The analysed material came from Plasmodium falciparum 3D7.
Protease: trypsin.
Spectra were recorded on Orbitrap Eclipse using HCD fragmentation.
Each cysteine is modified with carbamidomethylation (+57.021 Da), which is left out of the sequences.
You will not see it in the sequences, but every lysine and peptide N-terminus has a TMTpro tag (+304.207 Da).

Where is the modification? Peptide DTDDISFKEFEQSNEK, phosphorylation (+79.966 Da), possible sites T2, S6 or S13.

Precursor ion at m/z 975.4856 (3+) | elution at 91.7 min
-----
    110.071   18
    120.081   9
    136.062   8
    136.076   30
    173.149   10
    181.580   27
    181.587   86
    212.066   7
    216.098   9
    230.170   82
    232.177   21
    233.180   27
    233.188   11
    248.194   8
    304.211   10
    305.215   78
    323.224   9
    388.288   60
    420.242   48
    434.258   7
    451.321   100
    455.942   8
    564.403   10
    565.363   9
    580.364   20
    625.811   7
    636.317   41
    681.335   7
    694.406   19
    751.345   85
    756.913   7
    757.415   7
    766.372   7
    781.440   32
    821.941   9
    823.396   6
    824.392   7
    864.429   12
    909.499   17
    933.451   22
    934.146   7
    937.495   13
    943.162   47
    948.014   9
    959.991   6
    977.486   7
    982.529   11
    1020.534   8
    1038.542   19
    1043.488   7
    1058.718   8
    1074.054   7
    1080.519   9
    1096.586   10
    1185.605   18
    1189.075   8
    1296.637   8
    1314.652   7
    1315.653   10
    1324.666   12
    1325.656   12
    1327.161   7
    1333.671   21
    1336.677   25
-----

Modification site S6, peptide DTDDIS(+79.97)FKEFEQSNEK. S6 accounts for b3 at 636.317, b4 at 751.345 and b5 at 864.429, which T2 cannot do. Ion(s) y4 at 781.440, y6 at 1038.542 and y7 at 1185.605: match for S6, no match for S13.

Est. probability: 99%
Marked peaks:
120.081 immonium F
305.215 whole tag
420.242 b1
451.321 y1
580.364 y2
636.317 b3
694.406 y3
751.345 b4
756.913 b8-H3PO4++
757.415 b8-H3PO4++ 13C
781.440 y4
864.429 b5
909.499 y5
933.451 b6-H3PO4
1020.534 y6-H2O
1038.542 y6
1080.519 b7-H3PO4
1185.605 y7
1296.637 y8-H2O
1314.652 y8
1315.653 y8 13C